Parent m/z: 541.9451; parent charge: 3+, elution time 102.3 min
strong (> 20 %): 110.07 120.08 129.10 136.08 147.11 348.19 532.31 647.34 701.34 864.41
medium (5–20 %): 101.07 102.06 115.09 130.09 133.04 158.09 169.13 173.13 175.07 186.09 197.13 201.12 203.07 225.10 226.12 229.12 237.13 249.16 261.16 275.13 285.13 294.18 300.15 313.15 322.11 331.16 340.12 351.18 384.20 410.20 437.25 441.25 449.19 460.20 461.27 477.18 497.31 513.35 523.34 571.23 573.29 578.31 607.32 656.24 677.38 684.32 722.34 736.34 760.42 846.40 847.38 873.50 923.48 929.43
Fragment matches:
| m/z | ion |
|---|---|
| 147.11 | y1 |
| 261.16 | y2 |
| 348.19 | y3 |
| 461.27 | y4 |
| 532.31 | y5 |
| 647.34 | y6 |
| 760.42 | y7 |
| 923.48 | y8 |
| 203.07 | b2 |
| 331.16 | b3 |
| 460.20 | b4 |
| 573.29 | b5 |
| 701.34 | b6 |
| 351.18 | b6++ |
| 864.41 | b7 |
| 129.10 | y1-H2O |
| 130.09 | y1-NH3 |
| 313.15 | b3-H2O |
| 684.32 | b6-NH3 |
| 846.40 | b7-H2O |
| 847.38 | b7-NH3 |
| 175.07 | a2 |
| 173.13 | IS-CO internal |
| 201.12 | IS internal |
| 229.12 | ID internal |
| 300.15 | IDA internal |
| 101.07 | imm. Q |
| 102.06 | imm. E |
| 136.08 | imm. Y |
Peptide: SDKELQYIDAISNK (prob. 0.99)
Modified residues: none
Calculated mass: 1622.8152 Da
Precursor error: -1.0 ppm
Explained intensity: 57%
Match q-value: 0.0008
Source protein: BAR/IMD domain-containing adapter protein 2 (BAIAP2, Q9UQB8)
Taxon: Homo sapiens
Neutral mass: 1622.813 Da
Cleavage: one end was not made by the enzyme
Order taken from the database: S1-D2

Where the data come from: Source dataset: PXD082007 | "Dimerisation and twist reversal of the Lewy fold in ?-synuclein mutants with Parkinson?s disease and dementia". The biological material was derived from Homo sapiens. Recorded for this sample: material: brain; extract: sarkosyl-insoluble fraction; method: label-free LC-MS/MS, Q Exactive Plus. Digest: trypsin. Peptide fragmentation: HCD.